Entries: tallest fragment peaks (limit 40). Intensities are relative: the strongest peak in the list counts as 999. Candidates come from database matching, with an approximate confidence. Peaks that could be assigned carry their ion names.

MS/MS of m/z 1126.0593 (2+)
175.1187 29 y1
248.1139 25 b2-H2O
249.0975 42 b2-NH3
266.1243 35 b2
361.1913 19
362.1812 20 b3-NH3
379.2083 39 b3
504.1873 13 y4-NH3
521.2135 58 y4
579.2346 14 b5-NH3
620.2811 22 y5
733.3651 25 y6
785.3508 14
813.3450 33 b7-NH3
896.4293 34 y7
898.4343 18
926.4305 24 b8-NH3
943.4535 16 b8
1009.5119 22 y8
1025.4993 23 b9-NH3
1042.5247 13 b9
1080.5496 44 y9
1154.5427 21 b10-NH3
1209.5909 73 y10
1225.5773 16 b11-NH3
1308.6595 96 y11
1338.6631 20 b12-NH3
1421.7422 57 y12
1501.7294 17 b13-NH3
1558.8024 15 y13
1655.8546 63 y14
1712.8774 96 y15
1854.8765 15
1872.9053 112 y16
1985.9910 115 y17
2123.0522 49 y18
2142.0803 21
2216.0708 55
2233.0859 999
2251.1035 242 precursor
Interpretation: QHLC(cam)GPHLVEALYLVC(cam)GER (confidence 0.99)
Modifications: carbamidomethylation on C4 and carbamidomethylation on C16; Chemical formula: C98H155N29O28S2; Error: +0.1 ppm; Bond coverage: 16 of 18; Protein match: Insulin-1 (Ins1, P01325); Residues: 28-46; Species: Mus musculus; Neutral mass: 2250.104 Da; Residues the ladder does not order: C16-E18

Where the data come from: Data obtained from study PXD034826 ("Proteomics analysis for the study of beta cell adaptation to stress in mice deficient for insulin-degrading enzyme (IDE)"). Taxon: Mus musculus. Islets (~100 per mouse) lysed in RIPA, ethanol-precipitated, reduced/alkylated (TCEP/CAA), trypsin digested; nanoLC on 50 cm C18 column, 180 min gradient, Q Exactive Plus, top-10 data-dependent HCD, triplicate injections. The sample: strain: NOD; material: pancreatic islets. The proteins were cleaved with trypsin. Processing: isotope clusters collapsed and converted to charge 1; other peaks left as measured.